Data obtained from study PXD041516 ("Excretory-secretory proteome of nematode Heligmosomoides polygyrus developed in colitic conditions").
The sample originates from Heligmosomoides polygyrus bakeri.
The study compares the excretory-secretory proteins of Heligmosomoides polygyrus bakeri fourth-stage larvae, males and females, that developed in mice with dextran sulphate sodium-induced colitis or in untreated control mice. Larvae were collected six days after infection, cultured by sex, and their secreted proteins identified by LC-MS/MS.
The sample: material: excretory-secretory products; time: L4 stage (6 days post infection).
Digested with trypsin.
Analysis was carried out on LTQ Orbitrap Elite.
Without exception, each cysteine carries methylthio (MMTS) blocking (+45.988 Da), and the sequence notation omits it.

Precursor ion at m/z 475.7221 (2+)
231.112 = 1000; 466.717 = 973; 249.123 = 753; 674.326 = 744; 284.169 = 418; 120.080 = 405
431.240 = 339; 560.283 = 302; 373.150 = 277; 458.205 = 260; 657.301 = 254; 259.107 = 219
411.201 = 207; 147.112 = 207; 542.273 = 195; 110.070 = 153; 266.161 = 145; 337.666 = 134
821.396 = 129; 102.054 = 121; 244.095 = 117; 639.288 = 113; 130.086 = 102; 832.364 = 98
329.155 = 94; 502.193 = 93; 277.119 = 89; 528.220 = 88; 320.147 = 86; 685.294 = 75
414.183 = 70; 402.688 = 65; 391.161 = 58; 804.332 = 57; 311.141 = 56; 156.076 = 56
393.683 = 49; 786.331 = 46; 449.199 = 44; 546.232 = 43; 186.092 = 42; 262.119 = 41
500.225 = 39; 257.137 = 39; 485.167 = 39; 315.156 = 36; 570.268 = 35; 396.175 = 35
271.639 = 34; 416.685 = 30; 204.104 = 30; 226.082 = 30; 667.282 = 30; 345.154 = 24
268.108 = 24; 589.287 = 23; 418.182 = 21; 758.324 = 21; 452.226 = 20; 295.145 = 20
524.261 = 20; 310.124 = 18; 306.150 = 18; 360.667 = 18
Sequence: EFNEFHK
Conf.: 99%
PTMs: none | Calculated mass: 949.4294 Da | Intensity explained: 73% | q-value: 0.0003 | Observed mass: 949.430 Da | Residues the ladder does not order: none
Fragment annotation:
102.054	a_1
110.070	imm(H)
120.080	imm(F)
130.086	y_1-NH3
147.112	y_1
226.082	NE-H2O internal
244.095	NE internal
249.123	a_2
259.107	b_2-H2O
262.119	FN internal
266.161	y_2-H2O
271.639	y_4-H2O^2+
277.119	b_2
284.169	y_2
329.155	y_5-NH3^2+
337.666	y_5^2+
373.150	b_3-H2O
391.161	b_3
402.688	y_6-NH3^2+
411.201	y_6^2+
431.240	y_3
466.717	parent-H2O^2+
502.193	b_4-H2O
528.220	NEFH internal
542.273	y_4-H2O
560.283	y_4
657.301	y_5-NH3
674.326	y_5
804.332	b_6
821.396	y_6